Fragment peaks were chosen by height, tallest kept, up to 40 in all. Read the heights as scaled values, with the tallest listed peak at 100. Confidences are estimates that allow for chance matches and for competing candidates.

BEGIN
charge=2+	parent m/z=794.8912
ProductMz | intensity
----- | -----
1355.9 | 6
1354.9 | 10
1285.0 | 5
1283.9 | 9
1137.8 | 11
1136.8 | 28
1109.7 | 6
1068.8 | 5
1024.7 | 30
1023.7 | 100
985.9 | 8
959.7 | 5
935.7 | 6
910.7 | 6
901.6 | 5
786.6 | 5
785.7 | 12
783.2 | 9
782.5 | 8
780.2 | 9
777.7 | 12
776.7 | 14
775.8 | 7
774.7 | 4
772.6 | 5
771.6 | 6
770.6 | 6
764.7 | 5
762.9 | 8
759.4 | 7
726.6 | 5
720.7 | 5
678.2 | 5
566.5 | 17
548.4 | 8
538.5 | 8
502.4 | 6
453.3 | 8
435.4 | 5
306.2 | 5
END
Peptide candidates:
- SM[+15.9949]AFLPM[+15.9949]DLASVFK | very likely
Mods: oxidation on M2 and oxidation on M7
Chemical formula: C72H113N15O21S2
Calculated mass: 1587.7677 Da
Precursor mass error: +0.1 ppm
Precursor neutral mass: 1587.768 Da
Order taken from the database: S1-M2, P6-A10, S11-K14
Annotation:
| m/z | ion |
|---|---|
| 306.2 | b3+ |
| 435.4 | b4-H2O+ |
| 453.3 | b4+ |
| 538.5 | a5+ |
| 548.4 | b5-H2O+ |
| 566.5 | b5+ |
| 678.2 | y12++ |
| 782.5 | a7+ |
| 1023.7 | y9+ |
| 1024.7 | y9+ isotope |
| 1109.7 | b10+ |
| 1136.8 | y10+ |
| 1137.8 | y10+ isotope |
| 1283.9 | y11+ |
| 1285.0 | y11+ isotope |
| 1354.9 | y12+ |
| 1355.9 | y12+ isotope |

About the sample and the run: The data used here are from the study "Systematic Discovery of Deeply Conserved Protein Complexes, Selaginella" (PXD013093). Organism: Selaginella moellendorffii. The sample: run type: fraction series; material: green tissue; extract: native protein extract, size exclusion chromatography; fraction: SEC fraction 05. Protease used: trypsin. Data were collected on Orbitrap Fusion Lumos. Fragments were measured at unit resolution, so match them within 0.5 m/z.